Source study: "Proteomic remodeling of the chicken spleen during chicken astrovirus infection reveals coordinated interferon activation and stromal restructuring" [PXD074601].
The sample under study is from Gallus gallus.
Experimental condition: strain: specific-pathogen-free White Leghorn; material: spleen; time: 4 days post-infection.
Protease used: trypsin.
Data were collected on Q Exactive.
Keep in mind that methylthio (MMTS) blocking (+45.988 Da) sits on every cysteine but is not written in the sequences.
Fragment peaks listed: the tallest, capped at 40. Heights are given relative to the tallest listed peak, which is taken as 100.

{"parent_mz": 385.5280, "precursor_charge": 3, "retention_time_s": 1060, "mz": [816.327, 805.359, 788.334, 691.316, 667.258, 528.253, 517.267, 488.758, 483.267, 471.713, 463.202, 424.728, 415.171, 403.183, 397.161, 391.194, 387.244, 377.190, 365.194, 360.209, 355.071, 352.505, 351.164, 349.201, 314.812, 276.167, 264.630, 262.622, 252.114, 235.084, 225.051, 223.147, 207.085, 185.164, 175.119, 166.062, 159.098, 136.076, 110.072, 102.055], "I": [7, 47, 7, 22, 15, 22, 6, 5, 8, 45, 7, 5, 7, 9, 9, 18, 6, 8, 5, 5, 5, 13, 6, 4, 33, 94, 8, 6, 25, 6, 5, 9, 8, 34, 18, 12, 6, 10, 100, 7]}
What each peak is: y1 175.119, y2 276.167, y3 391.194, y4 528.253, y4^2 264.630, y5 691.316, y6 805.359, y6^2 403.183, y7^2 471.713, y7^3 314.812, y8^3 352.505, y6-NH3 788.334, y7-NH3^2 463.202, a2 185.164, LHN internal 365.194, HNY internal 415.171, imm H 110.072, imm Y 136.076
Matches:
  VLHNYHDTR (99%)
Modified residues: none | Theoretical neutral mass: 1153.5629 Da | Mass error: -0.6 ppm | Bonds covered: 8 of 8 | Stretches of unproven order: none